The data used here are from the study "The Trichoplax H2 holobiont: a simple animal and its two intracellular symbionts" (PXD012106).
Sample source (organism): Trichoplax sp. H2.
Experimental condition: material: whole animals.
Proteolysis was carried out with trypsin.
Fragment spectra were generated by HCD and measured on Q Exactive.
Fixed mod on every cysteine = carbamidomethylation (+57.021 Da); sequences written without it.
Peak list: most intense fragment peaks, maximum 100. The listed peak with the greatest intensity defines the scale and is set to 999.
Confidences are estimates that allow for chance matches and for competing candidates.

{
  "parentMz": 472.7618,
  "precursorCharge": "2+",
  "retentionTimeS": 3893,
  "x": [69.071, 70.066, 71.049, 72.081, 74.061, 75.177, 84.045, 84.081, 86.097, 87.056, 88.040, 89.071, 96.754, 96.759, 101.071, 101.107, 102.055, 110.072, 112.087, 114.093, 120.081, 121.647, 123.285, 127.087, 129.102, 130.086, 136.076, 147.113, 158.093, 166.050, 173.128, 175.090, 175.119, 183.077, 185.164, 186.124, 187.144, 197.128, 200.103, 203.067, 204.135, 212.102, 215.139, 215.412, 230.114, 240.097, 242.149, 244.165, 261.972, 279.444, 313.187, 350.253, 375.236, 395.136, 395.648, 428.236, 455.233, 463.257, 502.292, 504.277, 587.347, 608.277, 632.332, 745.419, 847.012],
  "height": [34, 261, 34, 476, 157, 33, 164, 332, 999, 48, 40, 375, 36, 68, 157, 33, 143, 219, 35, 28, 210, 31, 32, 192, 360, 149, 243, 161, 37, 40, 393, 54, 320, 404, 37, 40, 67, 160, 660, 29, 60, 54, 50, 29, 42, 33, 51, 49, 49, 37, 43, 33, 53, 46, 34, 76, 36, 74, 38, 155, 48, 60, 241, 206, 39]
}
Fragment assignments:
y1 +R 175.119
y3 +SL 375.236
y4 +E 504.277
y5 +Q 632.332
y6 +I 745.419
b2 +AQ 200.103
b3 +I 313.187
y1-NH3 158.093
y7-H2O++ 428.236
b2-NH3 183.077
immonium E-H2O 84.045
immonium L/I 86.097
immonium Q 101.071
immonium E 102.055
immonium R-NH3 112.087
Possible identities:
- AQIQESLR (confidence 99%)
Elemental formula: C39H69N13O14
Theoretical neutral mass: 943.5087 Da
Precursor error: +0.4 ppm
Share of listed intensity explained: 41%
Cleavages seen: 5 of 7
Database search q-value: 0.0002
Protein match: Large ribosomal subunit protein mL42 (TRIADDRAFT_55397, B3RUS7)
Position in protein: 56-63
Residues whose order the peaks leave open: A1-Q2, S6-L7